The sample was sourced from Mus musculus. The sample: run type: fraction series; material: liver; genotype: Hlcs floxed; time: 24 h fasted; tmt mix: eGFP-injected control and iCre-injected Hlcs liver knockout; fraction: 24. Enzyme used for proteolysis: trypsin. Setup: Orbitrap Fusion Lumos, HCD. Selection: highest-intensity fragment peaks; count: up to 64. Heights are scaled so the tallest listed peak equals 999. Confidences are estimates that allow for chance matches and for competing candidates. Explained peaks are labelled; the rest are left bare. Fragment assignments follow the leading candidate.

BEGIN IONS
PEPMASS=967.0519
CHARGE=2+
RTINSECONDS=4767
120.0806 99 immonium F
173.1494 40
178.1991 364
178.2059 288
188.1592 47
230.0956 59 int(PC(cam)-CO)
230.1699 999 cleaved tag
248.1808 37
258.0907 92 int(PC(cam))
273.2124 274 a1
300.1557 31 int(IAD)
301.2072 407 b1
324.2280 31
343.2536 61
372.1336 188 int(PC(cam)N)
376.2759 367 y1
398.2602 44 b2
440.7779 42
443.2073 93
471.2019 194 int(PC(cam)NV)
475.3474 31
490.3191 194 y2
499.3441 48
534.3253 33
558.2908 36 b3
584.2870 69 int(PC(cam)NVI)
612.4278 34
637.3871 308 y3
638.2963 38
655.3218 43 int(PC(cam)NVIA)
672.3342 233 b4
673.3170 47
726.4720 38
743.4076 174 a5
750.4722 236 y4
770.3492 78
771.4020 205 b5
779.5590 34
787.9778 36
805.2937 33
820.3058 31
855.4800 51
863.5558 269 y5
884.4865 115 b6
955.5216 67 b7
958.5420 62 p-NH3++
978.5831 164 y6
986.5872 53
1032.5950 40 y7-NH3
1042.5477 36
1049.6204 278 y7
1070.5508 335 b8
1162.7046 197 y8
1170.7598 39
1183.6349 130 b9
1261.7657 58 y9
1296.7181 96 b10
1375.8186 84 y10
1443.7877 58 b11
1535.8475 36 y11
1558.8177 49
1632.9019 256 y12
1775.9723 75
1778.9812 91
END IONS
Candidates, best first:
- (tmt)-APC(cam)NVIADILFNK(tmt) [high, 99%]
Modifications: a TMT 6/10/11-plex tag on the N-terminus, carbamidomethylation on C3 and a TMT 6/10/11-plex tag on K13
Molecular formula: C82[13C]8H147N19[15N]2O23S
Monoisotopic mass: 1932.0908 Da
Bonds covered: 12 of 12
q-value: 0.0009
Measured neutral mass: 1932.089 Da
Stretches of unproven order: none